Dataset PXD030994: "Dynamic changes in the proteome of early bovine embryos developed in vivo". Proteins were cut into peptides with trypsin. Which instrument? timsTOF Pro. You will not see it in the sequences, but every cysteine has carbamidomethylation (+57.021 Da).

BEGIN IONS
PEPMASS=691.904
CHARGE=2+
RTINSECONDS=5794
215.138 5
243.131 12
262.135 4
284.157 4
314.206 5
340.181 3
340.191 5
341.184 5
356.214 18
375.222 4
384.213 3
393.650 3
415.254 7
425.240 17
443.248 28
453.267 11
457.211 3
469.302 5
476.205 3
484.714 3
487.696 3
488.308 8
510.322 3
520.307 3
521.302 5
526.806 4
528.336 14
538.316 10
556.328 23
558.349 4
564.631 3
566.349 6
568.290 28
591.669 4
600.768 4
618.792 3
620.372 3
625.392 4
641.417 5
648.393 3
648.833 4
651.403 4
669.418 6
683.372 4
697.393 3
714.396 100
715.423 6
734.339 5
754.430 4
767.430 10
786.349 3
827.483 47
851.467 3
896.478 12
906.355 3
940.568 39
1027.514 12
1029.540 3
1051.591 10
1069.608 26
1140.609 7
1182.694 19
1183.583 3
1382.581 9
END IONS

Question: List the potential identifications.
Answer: SLLELIPELIDK (confidence 0.99)

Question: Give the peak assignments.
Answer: 262.135 y2, 375.222 y3, 488.308 y4, 714.396 y6, 827.483 y7, 940.568 y8, 1069.608 y9, 1182.694 y10, 648.393 y11^2, 314.206 b3, 443.248 b4, 556.328 b5, 669.418 b6, 1051.591 y9-18, 425.240 b4-18, 538.316 b5-18, 651.403 b6-18, 415.254 a4, 528.336 a5, 641.417 a6, 453.267 internal ELIP, 469.302 internal LLEL
Probably co-isolated: LEIMEFVNFLK, charge 2, m/z 691.87; its peaks: 243.131 b2, 356.214 b3, 521.302 y4, 620.372 y5, 896.478 y7, 1140.609 y9